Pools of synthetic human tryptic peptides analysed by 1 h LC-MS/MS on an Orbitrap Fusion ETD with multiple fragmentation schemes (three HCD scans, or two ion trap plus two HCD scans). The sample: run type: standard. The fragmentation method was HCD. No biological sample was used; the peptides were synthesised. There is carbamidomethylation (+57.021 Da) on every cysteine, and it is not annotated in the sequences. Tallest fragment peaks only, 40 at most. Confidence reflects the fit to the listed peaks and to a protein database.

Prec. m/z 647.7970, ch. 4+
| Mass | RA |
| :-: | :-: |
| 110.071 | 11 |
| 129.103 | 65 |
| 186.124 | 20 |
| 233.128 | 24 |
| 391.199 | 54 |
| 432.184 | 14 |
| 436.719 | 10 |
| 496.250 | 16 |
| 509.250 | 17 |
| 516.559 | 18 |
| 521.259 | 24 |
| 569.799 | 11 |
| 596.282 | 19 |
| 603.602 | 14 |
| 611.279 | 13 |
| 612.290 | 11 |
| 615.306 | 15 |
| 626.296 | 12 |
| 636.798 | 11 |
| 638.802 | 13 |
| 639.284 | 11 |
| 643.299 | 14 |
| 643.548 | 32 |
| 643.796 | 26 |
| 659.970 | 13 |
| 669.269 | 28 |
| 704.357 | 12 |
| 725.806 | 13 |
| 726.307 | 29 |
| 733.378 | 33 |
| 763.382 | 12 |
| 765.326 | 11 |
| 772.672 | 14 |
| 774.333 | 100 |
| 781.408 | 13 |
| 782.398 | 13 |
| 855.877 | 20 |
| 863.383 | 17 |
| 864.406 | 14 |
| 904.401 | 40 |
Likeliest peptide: SGKGEHGKPYPLTEEDHDDSAYR (prob. 99%)
Modified residues: none; Chemical formula: C110H162N32O41; Precursor error: +0.5 ppm; Share of listed intensity explained: 65%; Cleavages seen: 11 of 22
Fragment annotation: 496.250 [y4]; 611.279 [y5]; 726.307 [y6]; 432.184 [y7^2]; 669.269 [y11^2]; 725.806 [y12^2]; 774.333 [y13^2]; 516.559 [y13^3]; 855.877 [y14^2]; 904.401 [y15^2]; 772.672 [y20^3]; 596.282 [b6]; 781.408 [b8]; 391.199 [b8^2]; 521.259 [b10^2]; 659.970 [b18^3]; 765.326 [y13-18^2]; 763.382 [b8-18]; 643.299 [parent-18^4]; 643.548 [parent-17^4]; 186.124 [internal-GK]; 110.071 [immonium H]; 643.796 [parent-17^4 iso1]